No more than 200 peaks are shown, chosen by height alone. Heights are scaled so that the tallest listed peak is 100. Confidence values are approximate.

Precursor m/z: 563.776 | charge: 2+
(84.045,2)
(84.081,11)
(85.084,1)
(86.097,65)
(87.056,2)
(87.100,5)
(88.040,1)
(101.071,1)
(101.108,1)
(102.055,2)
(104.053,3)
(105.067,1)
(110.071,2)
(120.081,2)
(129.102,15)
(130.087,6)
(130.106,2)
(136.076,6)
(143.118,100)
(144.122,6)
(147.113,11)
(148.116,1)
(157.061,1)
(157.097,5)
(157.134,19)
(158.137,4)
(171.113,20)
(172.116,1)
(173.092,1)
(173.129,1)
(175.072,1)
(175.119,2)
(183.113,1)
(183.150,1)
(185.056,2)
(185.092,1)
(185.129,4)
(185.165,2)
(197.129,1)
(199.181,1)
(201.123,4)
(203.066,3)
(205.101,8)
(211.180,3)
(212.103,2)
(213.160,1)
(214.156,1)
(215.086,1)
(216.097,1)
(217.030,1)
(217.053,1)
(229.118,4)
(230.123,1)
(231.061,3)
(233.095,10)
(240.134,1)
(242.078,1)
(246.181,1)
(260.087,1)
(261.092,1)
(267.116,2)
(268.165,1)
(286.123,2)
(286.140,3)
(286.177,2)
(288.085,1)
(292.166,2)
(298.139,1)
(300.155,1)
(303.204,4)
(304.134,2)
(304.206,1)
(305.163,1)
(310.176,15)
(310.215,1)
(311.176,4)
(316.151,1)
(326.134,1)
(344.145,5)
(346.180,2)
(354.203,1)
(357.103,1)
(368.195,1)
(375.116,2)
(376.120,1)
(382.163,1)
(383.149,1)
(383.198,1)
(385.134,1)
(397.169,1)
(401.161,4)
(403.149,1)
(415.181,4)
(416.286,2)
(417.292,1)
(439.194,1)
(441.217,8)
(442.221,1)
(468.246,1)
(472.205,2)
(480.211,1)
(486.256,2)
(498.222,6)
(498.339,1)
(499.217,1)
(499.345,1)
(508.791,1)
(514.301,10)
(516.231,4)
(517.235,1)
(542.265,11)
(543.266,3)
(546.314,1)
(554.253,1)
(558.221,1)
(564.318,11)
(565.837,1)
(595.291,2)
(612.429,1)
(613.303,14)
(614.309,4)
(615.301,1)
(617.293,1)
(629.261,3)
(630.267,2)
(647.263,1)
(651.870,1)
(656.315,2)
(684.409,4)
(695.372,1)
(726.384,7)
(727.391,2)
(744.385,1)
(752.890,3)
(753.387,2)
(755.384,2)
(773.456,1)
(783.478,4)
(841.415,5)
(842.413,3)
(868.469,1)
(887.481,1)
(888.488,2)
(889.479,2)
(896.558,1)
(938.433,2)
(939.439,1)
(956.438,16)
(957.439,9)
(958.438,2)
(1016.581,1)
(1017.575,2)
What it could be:
- GIDDIATMYK (confident)
PTMs: none | Molecular formula: C49H79N11O17S | Calculated monoisotopic mass: 1125.5376 Da | Matched intensity: 76% | Source protein: Catabolite control protein A (ccpA, O07329) | Taxon: Streptococcus mutans | Observed mass: 1125.537 Da | Stretches of unproven order: G1-I2
Peak identities: 147.113 [y1]; 310.176 [y2]; 441.217 [y3]; 542.265 [y4]; 613.303 [y5]; 726.384 [y6]; 841.415 [y7]; 956.438 [y8]; 171.113 [b2]; 286.140 [b3]; 129.102 [y1-18]; 130.087 [y1-17]; 292.166 [y2-18]; 595.291 [y5-18]; 938.433 [y8-18]; 143.118 [a2]; 157.134 [IA-28 internal]; 173.092 [AT internal]; 185.129 [IA internal]; 201.123 [ID-28 internal]; 203.066 [DD-28 internal]; 205.101 [TM-28 internal]; 215.086 [TM-18 internal]; 229.118 [ID internal]; 231.061 [DD internal]; 233.095 [TM internal]; 268.165 [IAT-18 internal]; 286.123 [ATM-18 internal]; 286.177 [IAT internal]; 300.155 [DIA internal]; 304.134 [ATM internal]; 344.145 [IDD internal]; 415.181 [DDIA internal]; 84.081 [Imm-K-17]; 86.097 [Imm-L/I]; 88.040 [Imm-D]; 101.108 [Imm-K]; 104.053 [Imm-M]; 136.076 [Imm-Y]; 85.084 [Imm-K-17+i]; 87.100 [Imm-L/I+i]; 130.106 [y1-18+i]; 144.122 [a2+i]; 148.116 [y1+i]; 158.137 [IA-28 internal+i]; 172.116 [b2+i]; 230.123 [ID internal+i]; 311.176 [y2+i]; 442.221 [y3+i]; 543.266 [y4+i]; 614.309 [y5+i]; 727.391 [y6+i]; 842.413 [y7+i]; 939.439 [y8-18+i]; 957.439 [y8+i]; 958.438 [y8+2i]

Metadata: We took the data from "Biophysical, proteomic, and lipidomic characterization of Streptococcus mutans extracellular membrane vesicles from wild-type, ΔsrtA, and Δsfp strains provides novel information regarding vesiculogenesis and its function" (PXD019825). Taxonomy: Streptococcus mutans serotype C. Sample details: material: cytoplasmic membrane; medium: Terleckyj defined medium; genotype: srtA deletion. For digestion, trypsin was used. The spectra were recorded on Q Exactive HF.